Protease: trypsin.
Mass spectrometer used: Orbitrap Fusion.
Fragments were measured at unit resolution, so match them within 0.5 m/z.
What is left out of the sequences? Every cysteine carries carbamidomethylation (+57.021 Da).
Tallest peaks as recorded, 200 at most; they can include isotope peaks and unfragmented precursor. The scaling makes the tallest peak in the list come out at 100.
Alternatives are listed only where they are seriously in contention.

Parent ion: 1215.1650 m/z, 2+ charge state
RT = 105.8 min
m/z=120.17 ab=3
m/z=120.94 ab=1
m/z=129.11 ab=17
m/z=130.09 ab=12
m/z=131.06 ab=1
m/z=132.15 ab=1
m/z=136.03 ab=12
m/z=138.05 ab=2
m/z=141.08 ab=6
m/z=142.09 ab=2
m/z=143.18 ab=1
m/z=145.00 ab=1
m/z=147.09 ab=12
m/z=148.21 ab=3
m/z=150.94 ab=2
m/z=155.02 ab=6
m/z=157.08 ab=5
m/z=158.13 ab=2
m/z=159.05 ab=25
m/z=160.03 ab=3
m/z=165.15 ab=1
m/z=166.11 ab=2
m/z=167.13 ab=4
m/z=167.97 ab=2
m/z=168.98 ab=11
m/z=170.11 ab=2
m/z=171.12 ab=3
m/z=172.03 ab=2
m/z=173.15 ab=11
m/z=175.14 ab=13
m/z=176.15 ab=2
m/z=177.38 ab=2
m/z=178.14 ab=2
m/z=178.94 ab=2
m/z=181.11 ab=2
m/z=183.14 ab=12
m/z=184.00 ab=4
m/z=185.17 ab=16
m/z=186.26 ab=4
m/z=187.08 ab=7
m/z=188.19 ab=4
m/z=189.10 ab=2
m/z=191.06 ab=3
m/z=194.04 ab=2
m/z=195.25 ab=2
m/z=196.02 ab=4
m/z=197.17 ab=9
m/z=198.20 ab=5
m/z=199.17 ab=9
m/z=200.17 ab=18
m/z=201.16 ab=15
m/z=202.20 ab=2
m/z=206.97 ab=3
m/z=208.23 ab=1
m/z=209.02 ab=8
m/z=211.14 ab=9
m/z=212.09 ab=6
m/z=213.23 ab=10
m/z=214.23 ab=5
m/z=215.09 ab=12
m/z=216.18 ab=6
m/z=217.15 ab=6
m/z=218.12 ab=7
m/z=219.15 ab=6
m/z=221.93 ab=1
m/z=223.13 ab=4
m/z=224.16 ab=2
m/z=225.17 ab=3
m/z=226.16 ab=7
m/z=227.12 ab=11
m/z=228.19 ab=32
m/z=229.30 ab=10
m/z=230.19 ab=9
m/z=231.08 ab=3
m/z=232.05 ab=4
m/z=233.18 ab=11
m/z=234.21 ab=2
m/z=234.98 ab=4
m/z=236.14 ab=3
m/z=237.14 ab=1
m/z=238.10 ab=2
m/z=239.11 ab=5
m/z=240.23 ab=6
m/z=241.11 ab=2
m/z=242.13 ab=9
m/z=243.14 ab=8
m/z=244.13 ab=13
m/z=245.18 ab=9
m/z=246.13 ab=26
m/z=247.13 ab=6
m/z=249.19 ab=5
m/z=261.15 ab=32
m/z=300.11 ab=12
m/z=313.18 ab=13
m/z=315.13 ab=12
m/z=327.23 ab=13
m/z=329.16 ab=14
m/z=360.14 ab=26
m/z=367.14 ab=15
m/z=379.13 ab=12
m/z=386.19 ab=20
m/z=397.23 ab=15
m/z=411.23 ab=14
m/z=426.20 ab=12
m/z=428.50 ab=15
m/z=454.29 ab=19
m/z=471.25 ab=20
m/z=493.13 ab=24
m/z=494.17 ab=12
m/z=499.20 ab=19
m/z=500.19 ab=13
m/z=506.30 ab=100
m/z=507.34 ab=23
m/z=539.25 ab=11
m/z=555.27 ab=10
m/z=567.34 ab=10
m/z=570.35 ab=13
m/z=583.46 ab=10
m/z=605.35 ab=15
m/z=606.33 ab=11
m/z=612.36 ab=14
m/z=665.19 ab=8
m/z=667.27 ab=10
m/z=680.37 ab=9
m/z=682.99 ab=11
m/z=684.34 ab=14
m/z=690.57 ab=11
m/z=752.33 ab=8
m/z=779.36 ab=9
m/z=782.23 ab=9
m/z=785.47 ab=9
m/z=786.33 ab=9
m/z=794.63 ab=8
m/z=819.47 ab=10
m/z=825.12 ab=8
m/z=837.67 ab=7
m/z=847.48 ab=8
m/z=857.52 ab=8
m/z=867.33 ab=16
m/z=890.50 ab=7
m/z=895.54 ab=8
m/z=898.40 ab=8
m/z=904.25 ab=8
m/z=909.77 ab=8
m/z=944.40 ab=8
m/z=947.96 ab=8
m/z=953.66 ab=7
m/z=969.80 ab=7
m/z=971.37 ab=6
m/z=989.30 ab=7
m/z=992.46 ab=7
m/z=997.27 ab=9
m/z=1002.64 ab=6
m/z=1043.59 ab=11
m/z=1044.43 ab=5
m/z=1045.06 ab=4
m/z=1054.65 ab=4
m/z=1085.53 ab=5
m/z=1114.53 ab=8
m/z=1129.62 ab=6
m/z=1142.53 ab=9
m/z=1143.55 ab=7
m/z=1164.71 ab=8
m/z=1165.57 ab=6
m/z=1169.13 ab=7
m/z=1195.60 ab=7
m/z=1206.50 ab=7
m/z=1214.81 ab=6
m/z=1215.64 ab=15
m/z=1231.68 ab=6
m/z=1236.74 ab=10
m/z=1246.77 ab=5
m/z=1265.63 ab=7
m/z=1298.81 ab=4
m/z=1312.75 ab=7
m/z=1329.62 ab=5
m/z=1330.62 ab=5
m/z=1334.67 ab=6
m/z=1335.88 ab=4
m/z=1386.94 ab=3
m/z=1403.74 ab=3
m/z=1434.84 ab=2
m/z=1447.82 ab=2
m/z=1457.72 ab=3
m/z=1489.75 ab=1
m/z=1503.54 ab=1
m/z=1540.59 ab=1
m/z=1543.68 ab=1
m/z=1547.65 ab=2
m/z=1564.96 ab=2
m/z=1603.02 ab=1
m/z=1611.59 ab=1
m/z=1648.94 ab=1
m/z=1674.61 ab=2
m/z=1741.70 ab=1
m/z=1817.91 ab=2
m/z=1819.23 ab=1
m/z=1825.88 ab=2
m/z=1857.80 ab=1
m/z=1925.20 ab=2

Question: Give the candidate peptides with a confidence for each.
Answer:
1. LGWAALAVGTSHAVLDYVVPYVK	99%

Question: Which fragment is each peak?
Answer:
  506.30 y4
  228.19 y2-H2O
  246.13 y2
  159.05 imm W
  507.34 y4 isotope
  471.25 a5
  499.20 b5
  129.11 y1-H2O
  605.35 y5
  612.36 b6
  329.16 a3
  136.03 imm Y
  147.09 y1
  909.77 y17 2+
  1164.71 b12
  1265.63 y11
  1165.57 b12 isotope
  1334.67 b14
  171.12 b2
  1447.82 b15

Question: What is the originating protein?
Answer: Acyl-CoA dehydrogenase (fadE24, I7FZC5), residues 341 to 363; number of other genes with the same peptide: 1.

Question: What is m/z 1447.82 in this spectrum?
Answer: You are looking at b15 at m/z 1447.82, which corresponds to the first 15 residues (LGWAALAVGTSHAVL), charge 1+.